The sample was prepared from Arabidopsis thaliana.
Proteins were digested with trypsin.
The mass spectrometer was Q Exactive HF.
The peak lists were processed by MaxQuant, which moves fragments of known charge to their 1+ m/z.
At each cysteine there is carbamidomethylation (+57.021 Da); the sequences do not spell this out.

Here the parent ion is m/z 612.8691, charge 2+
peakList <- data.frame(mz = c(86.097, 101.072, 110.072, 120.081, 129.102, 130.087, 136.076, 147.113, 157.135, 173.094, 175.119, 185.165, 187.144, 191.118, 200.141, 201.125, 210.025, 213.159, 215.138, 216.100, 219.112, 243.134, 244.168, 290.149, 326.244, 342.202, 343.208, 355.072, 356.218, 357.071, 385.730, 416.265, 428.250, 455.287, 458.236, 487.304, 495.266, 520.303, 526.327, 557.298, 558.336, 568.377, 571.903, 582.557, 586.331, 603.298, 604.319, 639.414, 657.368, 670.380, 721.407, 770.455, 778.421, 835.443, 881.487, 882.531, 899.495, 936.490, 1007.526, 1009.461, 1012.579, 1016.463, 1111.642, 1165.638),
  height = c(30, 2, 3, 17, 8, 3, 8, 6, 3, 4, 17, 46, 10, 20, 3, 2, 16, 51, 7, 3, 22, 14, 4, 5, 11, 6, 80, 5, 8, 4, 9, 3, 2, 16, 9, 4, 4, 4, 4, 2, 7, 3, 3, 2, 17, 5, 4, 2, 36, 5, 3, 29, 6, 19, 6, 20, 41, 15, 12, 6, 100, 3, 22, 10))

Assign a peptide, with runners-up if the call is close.
IVLELAKDPAR
How sure: 0.99
Close rivals: n/a

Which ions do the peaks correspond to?
imm. L/I at 86.10, y1 at 175.12, a2 at 185.17, internal AK at 200.14, b2 at 213.16, internal LE-CO at 215.14, internal LE at 243.13, b3 at 326.24, internal VLE at 342.20, y3 at 343.21, internal LEL at 356.22, y7 2+ at 385.73, internal LAKD at 428.25, b4 at 455.29, y4 at 458.24, b5 at 568.38, y5 at 586.33, b6 at 639.41, y6 at 657.37, y7 at 770.46, y8-H2O at 881.49, b8 at 882.53, y8 at 899.50, y9 at 1012.58, y10 at 1111.64

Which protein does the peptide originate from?
Dynamin-2A (DRP2A, Q9SE83), residues 416 to 426 (not unique: other genes encoding it, 3).

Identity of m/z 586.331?
m/z 586.331 is identified as y5, representing the last 5 residues (KDPAR), charge 1+.

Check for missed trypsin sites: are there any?
1 found, after K7.

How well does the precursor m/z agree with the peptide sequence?
That is an error of -0.1 ppm, since the calculated m/z is 612.8692.